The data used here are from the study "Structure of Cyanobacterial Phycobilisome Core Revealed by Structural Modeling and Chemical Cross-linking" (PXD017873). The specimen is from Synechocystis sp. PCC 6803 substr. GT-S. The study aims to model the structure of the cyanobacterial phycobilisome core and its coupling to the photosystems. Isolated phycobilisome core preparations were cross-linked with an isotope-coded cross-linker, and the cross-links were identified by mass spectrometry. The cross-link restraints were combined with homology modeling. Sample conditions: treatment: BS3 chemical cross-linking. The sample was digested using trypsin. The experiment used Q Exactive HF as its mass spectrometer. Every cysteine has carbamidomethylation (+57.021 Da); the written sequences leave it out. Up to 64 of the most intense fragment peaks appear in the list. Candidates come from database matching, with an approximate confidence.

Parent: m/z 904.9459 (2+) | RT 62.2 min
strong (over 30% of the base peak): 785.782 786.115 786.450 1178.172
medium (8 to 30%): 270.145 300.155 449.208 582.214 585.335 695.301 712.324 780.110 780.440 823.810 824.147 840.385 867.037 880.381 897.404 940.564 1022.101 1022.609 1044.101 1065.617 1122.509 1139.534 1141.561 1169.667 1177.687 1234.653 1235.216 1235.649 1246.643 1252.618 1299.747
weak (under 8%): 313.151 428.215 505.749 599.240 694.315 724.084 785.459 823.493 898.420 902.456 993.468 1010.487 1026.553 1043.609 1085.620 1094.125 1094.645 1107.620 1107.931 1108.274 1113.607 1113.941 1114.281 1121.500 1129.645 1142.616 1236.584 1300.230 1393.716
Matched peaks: 585.335: y5+, 1026.553: y9+, 1246.643: y11+ +GY, 1393.716: y12+ +F
Sequences that fit:
1. ASQEFGYDVNLPEIAR 90%
Molecular formula: C80H121N21O27 | Calculated mass: 1807.8741 Da | Error: +1.8 ppm | Organism: Synechocystis sp. | Observed mass: 1807.877 Da | Stretches of unproven order: A1-E4, G6-Y7, D8-L11, P12-R16